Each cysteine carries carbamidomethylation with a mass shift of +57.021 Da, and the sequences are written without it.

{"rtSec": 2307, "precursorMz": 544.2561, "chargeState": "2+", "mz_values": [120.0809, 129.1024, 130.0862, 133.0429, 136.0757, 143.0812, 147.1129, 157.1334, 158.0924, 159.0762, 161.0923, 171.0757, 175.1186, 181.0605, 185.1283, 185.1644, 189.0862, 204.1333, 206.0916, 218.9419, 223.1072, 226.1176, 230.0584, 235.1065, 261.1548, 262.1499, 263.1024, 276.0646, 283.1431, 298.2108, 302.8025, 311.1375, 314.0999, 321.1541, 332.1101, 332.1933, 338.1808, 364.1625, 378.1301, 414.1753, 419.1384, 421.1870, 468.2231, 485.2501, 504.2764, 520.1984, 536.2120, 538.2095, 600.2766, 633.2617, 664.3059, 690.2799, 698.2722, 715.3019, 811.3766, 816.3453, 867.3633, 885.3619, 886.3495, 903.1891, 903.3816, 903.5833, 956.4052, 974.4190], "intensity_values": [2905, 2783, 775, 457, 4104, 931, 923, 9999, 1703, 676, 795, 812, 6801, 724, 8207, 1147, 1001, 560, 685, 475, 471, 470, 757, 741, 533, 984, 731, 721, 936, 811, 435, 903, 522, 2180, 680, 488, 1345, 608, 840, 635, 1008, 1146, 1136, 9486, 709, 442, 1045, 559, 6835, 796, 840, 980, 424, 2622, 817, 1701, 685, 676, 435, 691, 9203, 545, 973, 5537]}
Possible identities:
  IASTDDFYR [firm]
Cleavages seen: 8 of 8
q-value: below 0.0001
Protein match: Pyruvate kinase (pykF, B4EWN5)
Observed mass: 1086.498 Da
Order taken from the database: none
Peaks accounted for: 157.1334 (a2) | 485.2501 (y3) | 903.3816 (y7) | 185.1283 (b2) | 600.2766 (y4) | 175.1186 (y1) | 974.4190 (y8) | 136.0757 (immonium Y) | 120.0809 (immonium F) | 715.3019 (y5) | 321.1541 (y2-NH3) | 158.0924 (y1-NH3) | 816.3453 (y6) | 338.1808 (y2) | 468.2231 (y3-NH3) | 419.1384 (int(STDD)) | 189.0862 (int(ST)) | 956.4052 (y8-H2O) | 283.1431 (int(FY-CO)) | 311.1375 (int(FY)) | 378.1301 (int(DDF)) | 171.0757 (int(ST-H2O)) | 161.0923 (int(ST-CO)) | 235.1065 (int(DF-CO)) | 263.1024 (int(DF)) | 332.1101 (int(TDD)) | 159.0762 (int(AS)) | 314.0999 (int(TDD-H2O)) | 886.3495 (y7-NH3) | 698.2722 (y5-NH3)

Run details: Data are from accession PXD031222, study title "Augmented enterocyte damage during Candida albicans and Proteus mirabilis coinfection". Species in the dataset: Candida albicans and Proteus mirabilis HI4320. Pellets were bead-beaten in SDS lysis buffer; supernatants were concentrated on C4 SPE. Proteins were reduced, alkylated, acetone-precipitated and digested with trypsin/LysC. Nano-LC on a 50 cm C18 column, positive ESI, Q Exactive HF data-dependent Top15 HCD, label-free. Conditions of this sample: strain: HI4320; medium: KBM cell culture medium; treatment: none (unconditioned medium); time: 5 h. Enzymatic digestion was performed using trypsin. Run on Q Exactive HF.